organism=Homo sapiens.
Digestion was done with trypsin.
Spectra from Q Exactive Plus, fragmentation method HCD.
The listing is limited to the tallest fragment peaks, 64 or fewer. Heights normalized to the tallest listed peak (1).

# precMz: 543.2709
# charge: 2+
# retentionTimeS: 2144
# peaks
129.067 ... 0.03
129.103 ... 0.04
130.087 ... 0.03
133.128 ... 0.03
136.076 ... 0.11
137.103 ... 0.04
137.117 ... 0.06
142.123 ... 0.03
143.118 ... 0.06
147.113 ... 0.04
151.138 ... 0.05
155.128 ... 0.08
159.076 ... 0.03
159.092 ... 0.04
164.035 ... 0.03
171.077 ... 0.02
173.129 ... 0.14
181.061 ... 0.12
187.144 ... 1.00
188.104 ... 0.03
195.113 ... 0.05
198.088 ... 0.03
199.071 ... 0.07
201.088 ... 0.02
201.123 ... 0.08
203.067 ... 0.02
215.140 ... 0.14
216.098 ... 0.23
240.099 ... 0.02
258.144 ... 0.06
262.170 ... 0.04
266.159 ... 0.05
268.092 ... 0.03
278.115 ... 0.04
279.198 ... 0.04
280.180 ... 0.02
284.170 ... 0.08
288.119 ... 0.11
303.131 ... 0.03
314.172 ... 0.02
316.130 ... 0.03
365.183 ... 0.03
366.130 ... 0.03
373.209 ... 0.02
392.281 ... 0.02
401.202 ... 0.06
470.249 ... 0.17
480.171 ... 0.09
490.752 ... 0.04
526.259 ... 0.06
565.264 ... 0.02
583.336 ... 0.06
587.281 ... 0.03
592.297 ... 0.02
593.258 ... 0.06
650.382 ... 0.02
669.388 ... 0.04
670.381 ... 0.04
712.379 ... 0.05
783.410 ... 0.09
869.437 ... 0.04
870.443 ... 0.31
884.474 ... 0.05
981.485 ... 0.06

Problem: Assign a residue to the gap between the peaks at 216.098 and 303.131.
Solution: Here the gap is 87.033, a match for serine (S) with its residue mass of 87.032.

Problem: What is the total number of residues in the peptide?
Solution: Residue count: 9.

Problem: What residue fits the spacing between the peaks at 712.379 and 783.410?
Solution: They sit 71.031 apart, and that matches alanine (A) (residue mass 71.037).

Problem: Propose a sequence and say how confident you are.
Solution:
* SQSAEIWEK(+8.01), 99%

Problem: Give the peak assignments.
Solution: y1-H2O = 137.117 | y1 = 155.128 | immonium W = 159.092 | a2 = 188.104 | b2-H2O = 198.088 | b2-NH3 = 199.071 | b2 = 216.098 | y2-H2O = 266.159 | y2 = 284.170 | SAE internal = 288.119 | b3 = 303.131 | AEI internal = 314.172 | SAEI internal = 401.202 | y3 = 470.249 | y8-H2O++ = 490.752 | y4 = 583.336 | y5 = 712.379 | y6 = 783.410 | y7 = 870.443 | y8-NH3 = 981.485

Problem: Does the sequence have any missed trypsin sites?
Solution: No.

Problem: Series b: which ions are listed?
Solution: b2 and b3.